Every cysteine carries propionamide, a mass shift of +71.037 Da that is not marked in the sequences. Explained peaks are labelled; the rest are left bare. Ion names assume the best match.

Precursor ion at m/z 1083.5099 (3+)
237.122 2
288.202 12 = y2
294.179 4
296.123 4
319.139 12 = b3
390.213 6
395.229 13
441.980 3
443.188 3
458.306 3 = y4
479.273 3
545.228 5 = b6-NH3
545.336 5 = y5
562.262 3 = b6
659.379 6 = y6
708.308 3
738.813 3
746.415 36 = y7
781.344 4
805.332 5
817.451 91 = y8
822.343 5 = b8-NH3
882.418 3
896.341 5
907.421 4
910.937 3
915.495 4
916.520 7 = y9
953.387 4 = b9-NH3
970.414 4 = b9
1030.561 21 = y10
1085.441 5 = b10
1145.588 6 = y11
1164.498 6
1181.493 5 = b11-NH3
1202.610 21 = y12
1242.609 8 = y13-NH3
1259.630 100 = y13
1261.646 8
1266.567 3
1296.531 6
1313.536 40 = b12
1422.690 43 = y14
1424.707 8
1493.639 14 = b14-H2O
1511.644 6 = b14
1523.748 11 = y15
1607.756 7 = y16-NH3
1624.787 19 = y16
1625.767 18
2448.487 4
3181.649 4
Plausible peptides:
#1 FGNVGSYNMDLDPTLTTYGGDNVASNSGILR (0.99)
Molecular formula: C139H214N38O50S; Calculated mass: 3247.5092 Da; Precursor error: -0.4 ppm; Bonds covered: 20 of 30; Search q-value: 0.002; Residues whose order the peaks leave open: F1-N3, V4-S6, Y7-M9, L11-D12, P13-T14, G28-I29, L30-R31

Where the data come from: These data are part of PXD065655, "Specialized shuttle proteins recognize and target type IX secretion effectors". Biological source: Flavobacterium johnsoniae. Experimental condition: strain: CJ1827 (streptomycin-resistant derivative of ATCC 17061); material: cell lysate; medium: Casitone Yeast Extract (CYE); extract: anti-GFP co-immunoprecipitation after DSSO cross-linking. Proteolysis: trypsin. The data come from Q Exactive Plus. Peaks come from MaxQuant's processed lists, in which most multiply charged fragments are given as 1+.